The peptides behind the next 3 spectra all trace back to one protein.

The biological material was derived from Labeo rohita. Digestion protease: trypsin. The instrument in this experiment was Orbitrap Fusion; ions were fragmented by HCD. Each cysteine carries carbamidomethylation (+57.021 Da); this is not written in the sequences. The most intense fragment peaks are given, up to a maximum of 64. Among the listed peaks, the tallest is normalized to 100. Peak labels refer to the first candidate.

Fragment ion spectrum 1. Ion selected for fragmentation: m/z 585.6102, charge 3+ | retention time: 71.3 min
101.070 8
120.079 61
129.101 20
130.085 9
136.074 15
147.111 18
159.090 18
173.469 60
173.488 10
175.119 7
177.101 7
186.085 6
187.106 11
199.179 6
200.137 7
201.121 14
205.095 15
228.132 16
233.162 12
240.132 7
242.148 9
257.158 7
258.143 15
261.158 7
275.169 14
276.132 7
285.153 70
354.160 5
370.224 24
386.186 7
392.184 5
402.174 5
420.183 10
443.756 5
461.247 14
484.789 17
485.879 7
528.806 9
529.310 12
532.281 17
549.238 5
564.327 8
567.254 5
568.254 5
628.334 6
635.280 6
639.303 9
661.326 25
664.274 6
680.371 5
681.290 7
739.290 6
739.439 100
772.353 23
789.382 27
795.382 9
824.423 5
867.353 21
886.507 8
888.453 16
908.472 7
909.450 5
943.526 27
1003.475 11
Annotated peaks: 101.070 (imm Q); 120.079 (imm F); 129.101 (y1-H2O); 130.085 (y1-NH3); 147.111 (y1); 159.090 (imm W); 177.101 (a2); 205.095 (b2); 257.158 (y2-H2O); 258.143 (y2-NH3); 275.169 (y2); 276.132 (b3); 386.186 (y6-H2O++); 402.174 (b5-H2O); 420.183 (b5); 461.247 (y3); 532.281 (y4); 549.238 (b6-H2O); 567.254 (b6); 661.326 (y5); 664.274 (b7-NH3); 681.290 (b7); 772.353 (y6-NH3); 789.382 (y6); 867.353 (b9); 888.453 (y7); 1003.475 (y8)
Best match: FGASGFNADVQEAWQK (confident)

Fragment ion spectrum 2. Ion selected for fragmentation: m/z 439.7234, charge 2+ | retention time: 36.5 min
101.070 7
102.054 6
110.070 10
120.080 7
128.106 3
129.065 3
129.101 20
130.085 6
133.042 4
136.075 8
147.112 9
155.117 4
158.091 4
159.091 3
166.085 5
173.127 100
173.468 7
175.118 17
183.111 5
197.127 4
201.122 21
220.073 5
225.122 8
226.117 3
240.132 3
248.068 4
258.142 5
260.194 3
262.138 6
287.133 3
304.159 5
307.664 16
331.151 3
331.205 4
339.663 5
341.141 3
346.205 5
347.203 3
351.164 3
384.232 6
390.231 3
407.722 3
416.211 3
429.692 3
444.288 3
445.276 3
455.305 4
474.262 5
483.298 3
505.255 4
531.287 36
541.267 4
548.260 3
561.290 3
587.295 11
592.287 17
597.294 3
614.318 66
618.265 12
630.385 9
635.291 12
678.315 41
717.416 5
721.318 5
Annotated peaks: 102.054 (imm E); 158.091 (y1-NH3); 173.127 (a2); 175.118 (y1); 183.111 (b2-H2O); 201.122 (b2); 287.133 (y2-NH3); 304.159 (y2); 307.664 (y6-CH4SO++); 331.151 (y6-NH3++); 339.663 (y6++); 407.722 (precursor-CH4SO++); 474.262 (y4); 531.287 (y5); 614.318 (y6-CH4SO); 678.315 (y6)
Best match: TVM[Oxidation]GGLER (confident)

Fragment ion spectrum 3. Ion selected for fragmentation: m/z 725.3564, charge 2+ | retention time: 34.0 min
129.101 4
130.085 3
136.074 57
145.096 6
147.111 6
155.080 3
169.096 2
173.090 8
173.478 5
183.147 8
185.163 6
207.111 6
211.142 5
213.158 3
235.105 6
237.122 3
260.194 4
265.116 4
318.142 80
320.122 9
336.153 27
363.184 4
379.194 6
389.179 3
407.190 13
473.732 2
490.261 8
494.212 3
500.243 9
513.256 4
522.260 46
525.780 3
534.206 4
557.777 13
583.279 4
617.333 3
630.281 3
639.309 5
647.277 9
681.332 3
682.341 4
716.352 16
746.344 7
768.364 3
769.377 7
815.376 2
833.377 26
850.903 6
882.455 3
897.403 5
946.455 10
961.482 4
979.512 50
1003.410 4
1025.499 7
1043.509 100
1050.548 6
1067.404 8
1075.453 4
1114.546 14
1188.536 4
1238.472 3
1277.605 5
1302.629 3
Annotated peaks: 129.101 (y1-H2O); 130.085 (y1-NH3); 136.074 (imm Y); 145.096 (a2); 147.111 (y1); 155.080 (b2-H2O); 169.096 (int(AP)); 173.090 (b2); 183.147 (int(PL-CO)); 207.111 (int(YA-CO)); 211.142 (int(PL)); 235.105 (int(YA)); 237.122 (int(TY-CO)); 265.116 (int(TY)); 318.142 (b3-H2O); 336.153 (b3); 363.184 (y3); 379.194 (a4); 389.179 (b4-H2O); 407.190 (b4); 473.732 (y8++); 490.261 (y9-CH4SO++); 500.243 (y4); 513.256 (y9-H2O++); 522.260 (y9++); 525.780 (y10-CH4SO++); 557.777 (y10++); 583.279 (y5-CH4SO); 639.309 (y11++); 647.277 (y5); 681.332 (int(PLSVM[Oxidation]H)); 682.341 (y6-CH4SO); 716.352 (precursor-H2O++); 746.344 (y6); 769.377 (y7-CH4SO); 833.377 (y7); 882.455 (y8-CH4SO); 946.455 (y8); 979.512 (y9-CH4SO); 1025.499 (y9-H2O); 1043.509 (y9); 1050.548 (y10-CH4SO); 1114.546 (y10); 1277.605 (y11)
Best match: ATYAPLSVM[Oxidation]HSEK (confident)

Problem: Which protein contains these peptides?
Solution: Hemoglobin subunit beta-like protein (ROHU_017594, A0A498MT06).

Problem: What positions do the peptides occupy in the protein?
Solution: TVMGGLER (67-74), ATYAPLSVMHSEK (84-96), FGASGFNADVQEAWQK (119-134).

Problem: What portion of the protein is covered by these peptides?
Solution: The coverage comes to 37 of 148 residues, or 25%.